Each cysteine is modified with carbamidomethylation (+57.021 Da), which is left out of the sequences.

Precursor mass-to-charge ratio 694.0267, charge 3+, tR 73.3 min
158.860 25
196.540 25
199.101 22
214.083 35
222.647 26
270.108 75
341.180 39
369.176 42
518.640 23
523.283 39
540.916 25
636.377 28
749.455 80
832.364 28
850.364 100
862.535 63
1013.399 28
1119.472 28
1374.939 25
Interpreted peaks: y5 (523.283), y6 +L (636.377), y7 +I (749.455), y8 +I (862.535), b9 (850.364), b12 +PGD (1119.472), b9-H2O (832.364), internal-PGD (270.108), internal-VPGD (369.176)
Putative peptide: GGPGHEDTVPGDVIILATGFK
Assignment confidence: 90%
Calculated mass: 2079.0637 Da
Share of listed intensity explained: 64%
Bond coverage: 6 of 20
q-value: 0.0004
Measured neutral mass: 2079.058 Da

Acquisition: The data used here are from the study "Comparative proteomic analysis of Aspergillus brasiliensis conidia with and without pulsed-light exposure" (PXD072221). Species: Aspergillus brasiliensis CBS 101740. Conditions of this sample: strain: CBS 101740; material: conidia; treatment: untreated control; dose: 0 J/cm2. The digest was prepared with trypsin. For these measurements the instrument was Q Exactive HF.